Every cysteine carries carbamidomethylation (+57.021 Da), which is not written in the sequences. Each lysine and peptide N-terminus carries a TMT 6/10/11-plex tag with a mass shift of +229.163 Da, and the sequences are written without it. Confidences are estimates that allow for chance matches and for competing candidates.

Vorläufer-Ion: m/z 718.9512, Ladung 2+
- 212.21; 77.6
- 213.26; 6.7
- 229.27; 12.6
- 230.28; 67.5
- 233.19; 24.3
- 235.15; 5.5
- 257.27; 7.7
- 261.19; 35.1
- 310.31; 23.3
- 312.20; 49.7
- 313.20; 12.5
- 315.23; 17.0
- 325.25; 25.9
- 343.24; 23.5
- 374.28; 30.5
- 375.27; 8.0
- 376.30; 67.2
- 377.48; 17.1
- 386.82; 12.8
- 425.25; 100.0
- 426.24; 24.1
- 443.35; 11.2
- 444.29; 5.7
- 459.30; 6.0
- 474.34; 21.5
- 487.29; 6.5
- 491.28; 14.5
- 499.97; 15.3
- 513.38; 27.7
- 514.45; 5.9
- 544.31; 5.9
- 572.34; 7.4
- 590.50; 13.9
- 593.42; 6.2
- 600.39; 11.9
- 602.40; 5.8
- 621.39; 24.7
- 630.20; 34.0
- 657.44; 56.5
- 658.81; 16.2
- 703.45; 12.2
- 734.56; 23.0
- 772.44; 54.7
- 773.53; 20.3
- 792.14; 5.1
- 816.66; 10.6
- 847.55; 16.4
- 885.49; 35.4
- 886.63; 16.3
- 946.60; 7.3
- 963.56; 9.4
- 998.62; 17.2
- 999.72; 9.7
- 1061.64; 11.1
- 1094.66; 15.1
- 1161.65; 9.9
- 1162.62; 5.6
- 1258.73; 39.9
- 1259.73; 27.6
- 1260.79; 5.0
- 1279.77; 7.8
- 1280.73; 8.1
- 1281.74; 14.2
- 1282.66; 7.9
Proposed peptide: IMFLLVDK (near certain)
Mods: only the fixed ones; Chemical formula: C63[13C]8H119N11[15N]2O15S; Share of listed intensity explained: 23%; Bonds covered: 7 of 7; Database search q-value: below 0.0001; Species: Mus musculus; Measured neutral mass: 1435.888 Da; Order taken from the database: none
Fragment matches: 315.23 (a1) | 343.24 (b1) | 376.30 (y1) | 377.48 (y1 13C) | 474.34 (b2) | 491.28 (y2) | 572.34 (y3-H2O) | 590.50 (y3) | 593.42 (a3) | 621.39 (b3) | 703.45 (y4) | 734.56 (b4) | 816.66 (y5) | 847.55 (b5) | 963.56 (y6) | 1061.64 (b7) | 1094.66 (y7)

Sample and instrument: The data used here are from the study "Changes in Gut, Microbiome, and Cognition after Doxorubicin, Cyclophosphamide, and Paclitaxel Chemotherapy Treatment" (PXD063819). Taxon: Mus musculus. For digestion, trypsin was used. The instrument in this experiment was Orbitrap Eclipse. The fragment scans are low resolution (about ±0.5 m/z).